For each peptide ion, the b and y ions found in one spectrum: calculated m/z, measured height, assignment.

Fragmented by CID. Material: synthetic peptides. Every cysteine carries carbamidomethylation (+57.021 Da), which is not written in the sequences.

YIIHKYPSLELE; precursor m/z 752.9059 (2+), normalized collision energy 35
m/z 261.145: 90 [y2]
m/z 277.155: 160 [b2]
m/z 390.187: 60 [y3]
m/z 409.732: 30 [b6++]
m/z 458.258: 20 [b7++]
m/z 489.761: 20 [y8++]
m/z 501.774: 20 [b8++]
m/z 503.271: 20 [y4]
m/z 527.298: 310 [b4]
m/z 558.290: 360 [y9++]
m/z 590.303: 70 [y5]
m/z 614.832: 999 [y10++]
m/z 622.837: 679 [b10++]
m/z 655.393: 260 [b5]
m/z 671.374: 90 [y11++]
m/z 679.379: 929 [b11++]
m/z 687.356: 519 [y6]
m/z 818.456: 559 [b6]
m/z 850.419: 370 [y7]
m/z 915.509: 50 [b7]
m/z 978.514: 669 [y8]
m/z 1002.541: 40 [b8]
m/z 1115.573: 809 [y9]
m/z 1228.657: 220 [y10]
m/z 1244.667: 240 [b10]
m/z 1357.751: 20 [b11]

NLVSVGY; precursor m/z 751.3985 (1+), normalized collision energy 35
m/z 228.134: 55 [b2]
m/z 239.103: 68 [y2]
m/z 327.203: 274 [b3]
m/z 338.171: 27 [y3]
m/z 414.235: 219 [b4]
m/z 425.203: 205 [y4]
m/z 513.303: 999 [b5]
m/z 524.271: 192 [y5]
m/z 570.325: 944 [b6]
m/z 637.356: 14 [y6]

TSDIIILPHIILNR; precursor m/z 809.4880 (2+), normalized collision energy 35
m/z 304.114: 40 [b3]
m/z 402.246: 20 [y3]
m/z 417.198: 80 [b4]
m/z 431.767: 30 [y7++]
m/z 515.330: 60 [y4]
m/z 530.282: 160 [b5]
m/z 544.851: 20 [y9++]
m/z 601.393: 40 [y10++]
m/z 608.869: 10 [b11++]
m/z 628.414: 30 [y5]
m/z 643.366: 210 [b6]
m/z 657.935: 80 [y11++]
m/z 715.448: 30 [y12++]
m/z 756.450: 140 [b7]
m/z 758.964: 10 [y13++]
m/z 765.473: 30 [y6]
m/z 862.526: 999 [y7]
m/z 975.610: 420 [y8]
m/z 990.562: 10 [b9]
m/z 1088.694: 360 [y9]
m/z 1103.646: 40 [b10]
m/z 1201.778: 120 [y10]
m/z 1216.730: 30 [b11]
m/z 1329.814: 20 [b12]
m/z 1443.857: 10 [b13]

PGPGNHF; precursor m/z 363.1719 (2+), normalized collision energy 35
m/z 155.081: 460 [b2]
m/z 166.086: 230 [y1]
m/z 237.608: 10 [y4++]
m/z 252.134: 10 [b3]
m/z 280.632: 390 [b6++]
m/z 286.135: 739 [y5++]
m/z 303.145: 140 [y2]
m/z 309.156: 40 [b4]
m/z 314.646: 50 [y6++]
m/z 417.188: 20 [y3]
m/z 423.199: 100 [b5]
m/z 474.210: 70 [y4]
m/z 560.258: 350 [b6]
m/z 571.262: 999 [y5]
m/z 628.284: 500 [y6]

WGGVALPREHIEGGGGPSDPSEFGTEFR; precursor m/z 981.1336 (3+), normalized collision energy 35
m/z 301.130: 20 [b3]
m/z 322.187: 30 [y2]
m/z 400.198: 10 [b4]
m/z 443.209: 20 [y7++]
m/z 471.235: 20 [b5]
m/z 535.251: 20 [y9++]
m/z 552.278: 40 [y4]
m/z 584.319: 60 [b6]
m/z 609.299: 90 [y5]
m/z 673.354: 70 [b12++]
m/z 684.807: 60 [y12++]
m/z 701.865: 40 [b13++]
m/z 713.318: 20 [y13++]
m/z 730.376: 40 [b14++]
m/z 756.367: 100 [y6]
m/z 758.886: 50 [b15++]
m/z 770.339: 20 [y15++]
m/z 787.397: 160 [b16++]
m/z 798.850: 20 [y16++]
m/z 835.924: 20 [b17++]
m/z 837.473: 20 [b8]
m/z 863.371: 40 [y17++]
m/z 879.440: 60 [b18++]
m/z 885.410: 30 [y7]
m/z 919.913: 70 [y18++]
m/z 936.953: 999 [b19++]
m/z 966.516: 40 [b9]
m/z 972.442: 30 [y8]
m/z 1069.495: 879 [y9]
m/z 1093.517: 70 [b22++]
m/z 1103.574: 70 [b10]
m/z 1131.015: 20 [y21++]
m/z 1167.051: 60 [b23++]
m/z 1179.541: 549 [y22++]
m/z 1184.522: 60 [y10]
m/z 1195.562: 10 [b24++]
m/z 1216.659: 60 [b11]
m/z 1236.083: 160 [y23++]
m/z 1246.085: 10 [b25++]
m/z 1271.554: 350 [y11]
m/z 1310.607: 80 [b26++]
m/z 1345.701: 40 [b12]
m/z 1349.646: 40 [y26++]
m/z 1368.607: 90 [y12]
m/z 1378.157: 40 [y27++]
m/z 1384.141: 30 [b27++]
m/z 1402.723: 40 [b13]
m/z 1425.628: 40 [y13]
m/z 1459.744: 20 [b14]
m/z 1482.650: 20 [y14]
m/z 1516.766: 20 [b15]
m/z 1539.671: 20 [y15]
m/z 1573.787: 30 [b16]
m/z 1596.693: 50 [y16]
m/z 1725.735: 30 [y17]
m/z 1872.899: 10 [b19]